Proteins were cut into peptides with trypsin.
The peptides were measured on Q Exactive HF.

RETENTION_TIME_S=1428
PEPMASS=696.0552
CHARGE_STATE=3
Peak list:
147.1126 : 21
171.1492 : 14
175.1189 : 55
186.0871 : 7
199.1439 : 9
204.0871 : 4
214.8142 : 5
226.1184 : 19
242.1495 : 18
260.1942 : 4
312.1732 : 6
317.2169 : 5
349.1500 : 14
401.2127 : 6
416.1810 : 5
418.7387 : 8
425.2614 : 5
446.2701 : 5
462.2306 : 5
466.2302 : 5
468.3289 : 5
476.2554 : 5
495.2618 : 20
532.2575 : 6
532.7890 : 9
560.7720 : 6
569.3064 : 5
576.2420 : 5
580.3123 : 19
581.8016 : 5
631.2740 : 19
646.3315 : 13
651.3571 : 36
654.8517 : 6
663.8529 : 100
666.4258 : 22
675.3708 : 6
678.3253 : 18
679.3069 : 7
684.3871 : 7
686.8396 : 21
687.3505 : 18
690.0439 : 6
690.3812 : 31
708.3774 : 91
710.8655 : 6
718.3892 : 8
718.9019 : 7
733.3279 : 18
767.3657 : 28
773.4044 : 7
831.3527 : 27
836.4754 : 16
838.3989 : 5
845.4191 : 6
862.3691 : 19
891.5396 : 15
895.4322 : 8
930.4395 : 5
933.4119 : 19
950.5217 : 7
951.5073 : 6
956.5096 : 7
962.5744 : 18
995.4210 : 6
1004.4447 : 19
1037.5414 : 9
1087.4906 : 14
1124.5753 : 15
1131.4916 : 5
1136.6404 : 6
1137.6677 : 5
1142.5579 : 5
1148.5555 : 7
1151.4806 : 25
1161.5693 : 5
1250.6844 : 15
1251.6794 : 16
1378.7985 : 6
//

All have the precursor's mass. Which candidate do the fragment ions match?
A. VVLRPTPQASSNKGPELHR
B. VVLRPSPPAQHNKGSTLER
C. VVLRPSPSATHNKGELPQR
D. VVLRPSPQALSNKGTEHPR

VVLRPTPQASSNKGPELHR, labeled A. A count of matched b and y ions gives 20 for A, 4 for B, 5 for C and 4 for D.

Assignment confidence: 99%
Fragment assignments:
175.1189: y1
312.1732: y2
425.2614: y3
651.3571: y5
708.3774: y6
836.4754: y7
418.7387: y7^2
950.5217: y8
1037.5414: y9
1124.5753: y10
710.8655: y13^2
199.1439: b2
468.3289: b4
666.4258: b6
891.5396: b8
446.2701: b8^2
962.5744: b9
1136.6404: b11
1250.6844: b12
956.5096: b18^2
171.1492: a2
690.0439: parent-18^3
690.3812: parent-17^3
1251.6794: b12 iso1